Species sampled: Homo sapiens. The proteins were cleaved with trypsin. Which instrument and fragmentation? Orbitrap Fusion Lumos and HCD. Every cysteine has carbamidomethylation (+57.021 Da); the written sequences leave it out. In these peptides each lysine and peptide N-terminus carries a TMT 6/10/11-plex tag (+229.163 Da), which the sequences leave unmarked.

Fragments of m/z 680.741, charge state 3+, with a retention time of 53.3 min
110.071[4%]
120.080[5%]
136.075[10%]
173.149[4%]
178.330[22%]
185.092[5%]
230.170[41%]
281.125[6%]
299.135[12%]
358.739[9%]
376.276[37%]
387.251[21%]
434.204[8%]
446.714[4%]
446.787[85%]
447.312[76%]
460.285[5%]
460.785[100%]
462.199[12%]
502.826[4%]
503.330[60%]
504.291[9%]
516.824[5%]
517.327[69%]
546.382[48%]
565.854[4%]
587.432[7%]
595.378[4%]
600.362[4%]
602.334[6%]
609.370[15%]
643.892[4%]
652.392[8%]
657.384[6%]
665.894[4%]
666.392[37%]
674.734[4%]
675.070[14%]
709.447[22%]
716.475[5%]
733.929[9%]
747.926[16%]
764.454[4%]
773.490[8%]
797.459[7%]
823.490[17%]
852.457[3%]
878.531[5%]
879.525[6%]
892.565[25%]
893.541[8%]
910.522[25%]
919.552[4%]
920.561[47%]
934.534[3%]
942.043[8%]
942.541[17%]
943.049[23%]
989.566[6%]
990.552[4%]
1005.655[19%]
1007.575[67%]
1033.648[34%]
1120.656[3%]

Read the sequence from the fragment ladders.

For precursor m/z 680.741 and charge 3+: neutral mass 2039.201 Da.

y series, read from the C-terminus, starting from water plus a proton (19.018):
y1 376.276: +357.258 = K(+229.16)
y2 447.312: +71.036 = A
y3 546.382: +99.070 = V
y4 709.447: +163.065 = Y
y5 823.490: +114.043 = N
y6 910.522: +87.032 = S
y7 1007.575: +97.053 = P
y8 1120.656: +113.081 = L/I
Step from the final y ion to the whole peptide (MH+): 919.55 = a gap, left open

b series, N-terminal end first, starting from the mass of a proton (1.007):
b1 587.432: +586.425 = K(+229.16) with the terminal +229.16
b2 716.475: +129.043 = E
b3 773.490: +57.015 = G
b4 920.561: +147.071 = F
b5 1033.648: +113.087 = L/I

matched_peptide = KEGFIPSNYVAK; calculated_mass = 2039.202 Da. Note that the steps do not separate L from I.

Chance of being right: 99%
Interpreted peaks: imm. F 120.080; imm. Y 136.075; internal-PS 185.092; intact tag 230.170; internal-PSN-H2O 281.125; internal-PSN 299.135; b2^2 358.739; y1 376.276; b3^2 387.251; y2 447.312; b4^2 460.785; internal-PSNY 462.199; y7^2 504.291; b5^2 517.327; y3 546.382; b6^2 565.854; b1 587.432; b7-H2O^2 600.362; b7^2 609.370; b8-H2O^2 657.384; b8^2 666.392; parent-H2O^3 674.734; parent-NH3^3 675.070; y4 709.447; b2 716.475; b9^2 747.926; b3 773.490; b10^2 797.459; y5 823.490; a4 892.565; y6 910.522; b4 920.561; y7-H2O 989.566; y7-NH3 990.552; a5 1005.655; y7 1007.575; b5 1033.648; y8 1120.656